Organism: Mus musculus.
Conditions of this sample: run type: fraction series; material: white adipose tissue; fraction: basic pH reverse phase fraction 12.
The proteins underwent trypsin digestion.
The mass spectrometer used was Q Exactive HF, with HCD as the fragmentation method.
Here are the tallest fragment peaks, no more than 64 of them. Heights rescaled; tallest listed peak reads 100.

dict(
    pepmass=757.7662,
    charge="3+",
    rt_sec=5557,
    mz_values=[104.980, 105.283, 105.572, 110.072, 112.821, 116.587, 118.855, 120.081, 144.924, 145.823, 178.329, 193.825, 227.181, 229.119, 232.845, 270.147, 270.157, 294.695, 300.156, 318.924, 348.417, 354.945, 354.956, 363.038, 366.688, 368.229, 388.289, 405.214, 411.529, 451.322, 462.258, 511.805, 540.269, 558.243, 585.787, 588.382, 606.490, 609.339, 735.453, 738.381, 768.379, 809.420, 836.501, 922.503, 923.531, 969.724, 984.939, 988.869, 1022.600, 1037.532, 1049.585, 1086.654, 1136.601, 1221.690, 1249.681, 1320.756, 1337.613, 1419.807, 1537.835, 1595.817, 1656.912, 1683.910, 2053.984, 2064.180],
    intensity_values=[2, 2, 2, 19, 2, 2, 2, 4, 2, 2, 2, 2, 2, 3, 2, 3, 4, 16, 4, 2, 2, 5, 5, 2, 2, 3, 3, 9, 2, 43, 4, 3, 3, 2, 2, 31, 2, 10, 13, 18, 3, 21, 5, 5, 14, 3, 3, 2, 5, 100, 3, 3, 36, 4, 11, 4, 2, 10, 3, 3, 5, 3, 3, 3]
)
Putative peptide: (ac)-ARPLEEALDVIVSTFHK(tmtpro) (99%)
Molecular formula: C97[13C]7H168N24[15N]2O30; Explained intensity: 77%; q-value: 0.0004; Protein: Protein S100-A4 (S100a4, P07091); Residues: 2-18; Taxon: Mus musculus; Precursor neutral mass: 2270.277 Da; Residues whose order the peaks leave open: A1-R2, P3-E5
Fragment assignments: 110.072 (immonium H), 120.081 (immonium F), 229.119 (int LD), 270.157 (b2), 294.695 (y2 2+), 300.156 (int ALD), 368.229 (y3 2+), 405.214 (b7 2+), 451.322 (y1), 511.805 (y6 2+), 540.269 (int PLEEA), 588.382 (y2), 609.339 (b5), 735.453 (y3), 738.381 (b6), 809.420 (b7), 836.501 (y4), 922.503 (b8), 923.531 (y5), 1022.600 (y6), 1037.532 (b9), 1136.601 (b10), 1221.690 (a11), 1249.681 (b11), 1683.910 (b15)